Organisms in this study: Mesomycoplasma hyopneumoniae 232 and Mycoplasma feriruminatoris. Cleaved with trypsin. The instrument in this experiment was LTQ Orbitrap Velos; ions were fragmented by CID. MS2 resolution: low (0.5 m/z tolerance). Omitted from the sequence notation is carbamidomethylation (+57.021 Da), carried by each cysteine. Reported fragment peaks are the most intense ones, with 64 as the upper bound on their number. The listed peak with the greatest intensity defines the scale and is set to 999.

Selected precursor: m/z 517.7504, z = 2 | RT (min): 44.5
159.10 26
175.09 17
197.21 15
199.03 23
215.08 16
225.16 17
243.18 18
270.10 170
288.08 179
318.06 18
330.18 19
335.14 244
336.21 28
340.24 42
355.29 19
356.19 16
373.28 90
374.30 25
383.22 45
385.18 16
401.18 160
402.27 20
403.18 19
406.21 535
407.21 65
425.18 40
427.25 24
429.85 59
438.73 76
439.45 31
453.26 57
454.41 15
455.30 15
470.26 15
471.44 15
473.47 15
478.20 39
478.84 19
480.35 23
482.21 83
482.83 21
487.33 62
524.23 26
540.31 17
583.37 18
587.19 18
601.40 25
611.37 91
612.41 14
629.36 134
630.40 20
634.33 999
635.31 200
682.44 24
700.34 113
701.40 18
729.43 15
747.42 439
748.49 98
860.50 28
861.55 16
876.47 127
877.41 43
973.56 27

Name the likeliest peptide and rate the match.
ASEIDLACR (confidence 0.99)

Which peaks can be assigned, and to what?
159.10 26 b2
175.09 17 none
197.21 15 none
199.03 23 none
215.08 16 none
225.16 17 none
243.18 18 none
270.10 170 b3-H2O
288.08 179 b3
318.06 18 none
330.18 19 none
335.14 244 y2
336.21 28 none
340.24 42 none
355.29 19 none
356.19 16 none
373.28 90 a4
374.30 25 none
383.22 45 b4-H2O
385.18 16 none
401.18 160 b4
402.27 20 b4 isotope
403.18 19 none
406.21 535 y3
407.21 65 y3 isotope
425.18 40 none
427.25 24 none
429.85 59 none
438.73 76 y7++
439.45 31 none
453.26 57 none
454.41 15 none
455.30 15 none
470.26 15 none
471.44 15 none
473.47 15 none
478.20 39 none
478.84 19 none
480.35 23 none
482.21 83 y8++
482.83 21 none
487.33 62 none
524.23 26 none
540.31 17 none
583.37 18 none
587.19 18 none
601.40 25 a6
611.37 91 b6-H2O
612.41 14 b6-H2O isotope
629.36 134 b6
630.40 20 b6 isotope
634.33 999 y5
635.31 200 y5 isotope
682.44 24 b7-H2O
700.34 113 b7
701.40 18 b7 isotope
729.43 15 none
747.42 439 y6
748.49 98 y6 isotope
860.50 28 b8
861.55 16 b8 isotope
876.47 127 y7
877.41 43 y7 isotope
973.56 27 none

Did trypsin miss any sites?
Zero.